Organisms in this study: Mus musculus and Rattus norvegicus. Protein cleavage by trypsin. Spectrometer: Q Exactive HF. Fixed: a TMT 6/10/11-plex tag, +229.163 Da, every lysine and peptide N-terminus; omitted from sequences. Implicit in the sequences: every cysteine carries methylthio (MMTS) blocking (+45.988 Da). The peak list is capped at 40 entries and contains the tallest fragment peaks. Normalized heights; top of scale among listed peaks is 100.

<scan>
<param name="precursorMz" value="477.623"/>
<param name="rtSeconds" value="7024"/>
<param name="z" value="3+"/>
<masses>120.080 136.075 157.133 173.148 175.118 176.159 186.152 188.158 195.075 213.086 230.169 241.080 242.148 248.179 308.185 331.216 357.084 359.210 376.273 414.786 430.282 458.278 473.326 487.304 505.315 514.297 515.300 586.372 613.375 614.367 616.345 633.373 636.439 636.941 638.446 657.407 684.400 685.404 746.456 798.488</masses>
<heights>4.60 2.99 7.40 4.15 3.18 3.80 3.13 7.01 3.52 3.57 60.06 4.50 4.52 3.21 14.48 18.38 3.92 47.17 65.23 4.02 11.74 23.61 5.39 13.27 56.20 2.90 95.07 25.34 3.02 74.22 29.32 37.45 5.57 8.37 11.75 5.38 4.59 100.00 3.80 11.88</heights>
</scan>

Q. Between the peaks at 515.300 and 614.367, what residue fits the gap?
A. Observed 99.067, residue mass 99.068, matched to valine (V).

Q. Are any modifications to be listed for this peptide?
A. No modifications to list.

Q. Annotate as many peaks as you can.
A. 685.404 = b(5), 515.300 = b(3), 614.367 = b(4), 376.273 = y(1), 230.169 = whole tag, 505.315 = y(2), 359.210 = b(1), 633.373 = y(3), 616.345 = y(3)-NH3, 586.372 = a(4), 458.278 = b(2), 331.216 = a(1), 308.185 = y(3)-H2O²⁺, 487.304 = y(2)-H2O, 798.488 = b(6), 430.282 = a(2), 657.407 = a(5), 242.148 = LQ internal, 746.456 = y(4)

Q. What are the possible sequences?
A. EVGVALQEK
Match confidence: confident

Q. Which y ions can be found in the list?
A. y1, y2, y3 and y4.